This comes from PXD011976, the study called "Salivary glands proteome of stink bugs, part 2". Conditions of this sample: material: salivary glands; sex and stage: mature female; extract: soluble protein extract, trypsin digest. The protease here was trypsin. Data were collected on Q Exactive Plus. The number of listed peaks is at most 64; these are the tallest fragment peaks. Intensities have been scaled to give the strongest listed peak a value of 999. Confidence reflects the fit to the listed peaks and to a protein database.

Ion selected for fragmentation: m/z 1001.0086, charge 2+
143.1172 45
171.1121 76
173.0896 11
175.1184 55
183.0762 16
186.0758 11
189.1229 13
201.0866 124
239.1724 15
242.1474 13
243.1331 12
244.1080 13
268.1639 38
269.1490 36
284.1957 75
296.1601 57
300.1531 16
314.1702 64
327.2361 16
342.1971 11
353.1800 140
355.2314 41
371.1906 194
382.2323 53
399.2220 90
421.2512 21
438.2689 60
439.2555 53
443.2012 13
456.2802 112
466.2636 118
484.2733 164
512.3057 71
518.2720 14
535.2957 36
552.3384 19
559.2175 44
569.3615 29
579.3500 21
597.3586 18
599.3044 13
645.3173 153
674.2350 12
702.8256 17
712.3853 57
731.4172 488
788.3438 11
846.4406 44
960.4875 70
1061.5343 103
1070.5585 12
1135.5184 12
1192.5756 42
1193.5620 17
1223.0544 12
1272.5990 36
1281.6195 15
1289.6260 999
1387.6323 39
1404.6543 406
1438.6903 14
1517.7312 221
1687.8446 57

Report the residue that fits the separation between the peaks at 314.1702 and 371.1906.
The peaks are 57.0204 apart, matching glycine (G) with residue mass 57.0215.

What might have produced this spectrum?
EAIGLLDPMTNDPVNFVR [almost certain]

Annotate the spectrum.
y1 = 175.1184, y3 = 421.2512, y4 = 535.2957, y6 = 731.4172, y7 = 846.4406, y8 = 960.4875, y9 = 1061.5343, y10 = 1192.5756, y11 = 1289.6260, y11²⁺ = 645.3173, y12 = 1404.6543, y12²⁺ = 702.8256, y13 = 1517.7312, y15 = 1687.8446, b2 = 201.0866, b3 = 314.1702, b4 = 371.1906, b5 = 484.2733, b6 = 597.3586, b7 = 712.3853, y4-NH3 = 518.2720, y11-NH3 = 1272.5990, y12-NH3 = 1387.6323, b2-H2O = 183.0762, b3-H2O = 296.1601, b4-H2O = 353.1800, b5-H2O = 466.2636, b6-H2O = 579.3500, a2 = 173.0896, a5 = 456.2802, a6 = 569.3615, int. IG-CO = 143.1172, int. IG = 171.1121, int. AIG = 242.1474, int. IGL = 284.1957, int. AIGL = 355.2314, int. GLLD = 399.2220, int. LLDP = 439.2555, int. PMTND = 559.2175

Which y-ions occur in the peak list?
y1, y3, y4, y6, y7, y8, y9, y10, y11, y12, y13 and y15.

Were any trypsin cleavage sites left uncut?
Zero.

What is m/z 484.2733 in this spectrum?
Identity of m/z 484.2733: b5 - the first 5 residues (EAIGL), charge 1+.